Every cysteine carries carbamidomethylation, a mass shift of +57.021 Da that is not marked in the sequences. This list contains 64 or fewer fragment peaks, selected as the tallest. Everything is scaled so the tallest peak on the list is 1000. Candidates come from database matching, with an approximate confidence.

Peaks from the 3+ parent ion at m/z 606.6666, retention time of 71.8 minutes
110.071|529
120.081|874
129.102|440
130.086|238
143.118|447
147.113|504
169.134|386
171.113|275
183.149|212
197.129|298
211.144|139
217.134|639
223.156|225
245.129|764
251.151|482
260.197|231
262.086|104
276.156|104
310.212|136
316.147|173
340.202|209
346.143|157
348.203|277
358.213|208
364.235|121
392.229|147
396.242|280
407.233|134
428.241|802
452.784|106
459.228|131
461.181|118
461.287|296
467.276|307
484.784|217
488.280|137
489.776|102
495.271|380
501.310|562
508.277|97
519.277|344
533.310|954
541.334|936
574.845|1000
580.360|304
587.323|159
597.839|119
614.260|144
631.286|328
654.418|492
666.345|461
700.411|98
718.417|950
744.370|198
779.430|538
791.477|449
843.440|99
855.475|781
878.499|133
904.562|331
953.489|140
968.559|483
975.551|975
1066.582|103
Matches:
1. GLAQNM[Oxidation]IVPVLFGSVEK, probability 99%
Modified residues: oxidation on M6 | Monoisotopic mass: 1816.9757 Da | Protein: Elongation factor G (GQ588_08695, A0A857DHC2) | Residues: 231-247 | Protein's organism: Dehalobacter restrictus | Measured neutral mass: 1816.978 Da | Order not shown by the fragments: G1-L2, A3-M6, G13-V15
Peak identities: 147.113 -> y1 | 276.156 -> y2 | 519.277 -> y5 | 666.345 -> y6 | 779.430 -> y7 | 878.499 -> y8 | 975.551 -> y9 | 488.280 -> y9²⁺ | 171.113 -> b2 | 631.286 -> b6 | 744.370 -> b7 | 843.440 -> b8 | 129.102 -> y1-H2O | 130.086 -> y1-NH3 | 614.260 -> b6-NH3 | 143.118 -> a2 | 310.212 -> int(IVP) | 316.147 -> int(SVE) | 461.181 -> int(AQNM[Oxidation]) | 120.081 -> imm. F

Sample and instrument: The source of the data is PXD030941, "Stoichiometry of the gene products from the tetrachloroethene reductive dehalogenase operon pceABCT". The sample is from Dehalobacter restrictus. Cleavage enzyme: trypsin. Fragment spectra were generated by HCD and measured on Orbitrap Exploris 480.